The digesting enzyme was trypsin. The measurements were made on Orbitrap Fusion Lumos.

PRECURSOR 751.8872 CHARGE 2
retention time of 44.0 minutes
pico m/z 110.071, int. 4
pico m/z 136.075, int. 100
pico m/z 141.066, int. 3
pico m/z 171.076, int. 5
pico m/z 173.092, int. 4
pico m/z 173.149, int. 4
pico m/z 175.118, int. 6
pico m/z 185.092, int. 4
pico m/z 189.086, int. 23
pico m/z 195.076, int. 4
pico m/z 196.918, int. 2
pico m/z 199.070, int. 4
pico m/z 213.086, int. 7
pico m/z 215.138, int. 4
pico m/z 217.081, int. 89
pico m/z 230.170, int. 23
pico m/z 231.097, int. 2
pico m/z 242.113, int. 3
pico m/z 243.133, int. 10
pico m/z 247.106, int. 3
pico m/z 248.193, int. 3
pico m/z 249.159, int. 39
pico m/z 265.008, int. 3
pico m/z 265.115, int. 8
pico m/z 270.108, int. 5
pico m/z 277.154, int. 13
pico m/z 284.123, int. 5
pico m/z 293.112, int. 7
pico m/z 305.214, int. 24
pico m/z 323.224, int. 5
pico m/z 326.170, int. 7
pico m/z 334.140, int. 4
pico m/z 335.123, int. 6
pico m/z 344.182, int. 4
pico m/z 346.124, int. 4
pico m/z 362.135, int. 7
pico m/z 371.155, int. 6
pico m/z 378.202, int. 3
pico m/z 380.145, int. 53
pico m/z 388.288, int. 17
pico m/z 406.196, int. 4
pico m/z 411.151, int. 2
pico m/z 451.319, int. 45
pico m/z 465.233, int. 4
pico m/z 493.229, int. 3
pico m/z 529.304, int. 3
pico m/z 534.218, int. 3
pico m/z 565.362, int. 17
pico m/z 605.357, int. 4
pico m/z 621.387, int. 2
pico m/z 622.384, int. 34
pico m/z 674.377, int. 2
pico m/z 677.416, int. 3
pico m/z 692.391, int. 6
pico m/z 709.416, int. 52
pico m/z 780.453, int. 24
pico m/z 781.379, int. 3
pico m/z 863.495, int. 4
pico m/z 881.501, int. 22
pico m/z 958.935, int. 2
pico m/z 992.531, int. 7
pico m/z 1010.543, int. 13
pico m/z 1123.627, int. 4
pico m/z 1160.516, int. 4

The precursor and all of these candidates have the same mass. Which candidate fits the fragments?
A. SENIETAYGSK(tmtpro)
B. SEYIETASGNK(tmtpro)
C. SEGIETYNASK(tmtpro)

B, i.e. SEYIETASGNK(tmtpro). Compare the matched b and y ions: 2 for A, 11 for B and 2 for C.

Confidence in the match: 0.99
Peak identities: 136.075 immonium Y | 173.092 int(TA) | 189.086 a2 | 199.070 b2-H2O | 213.086 int(ET-H2O) | 215.138 int(IE-CO) | 217.081 b2 | 231.097 int(ET) | 243.133 int(IE) | 249.159 int(YI-CO) | 277.154 int(YI) | 293.112 int(EY) | 305.214 whole tag | 326.170 int(IET-H2O) | 344.182 int(IET) | 362.135 b3-H2O | 380.145 b3 | 406.196 int(EYI) | 451.319 y1 | 465.233 a4 | 493.229 b4 | 565.362 y2 | 605.357 y3-NH3 | 622.384 y3 | 692.391 y4-NH3 | 709.416 y4 | 780.453 y5 | 863.495 y6-H2O | 881.501 y6 | 992.531 y7-H2O | 1010.543 y7 | 1123.627 y8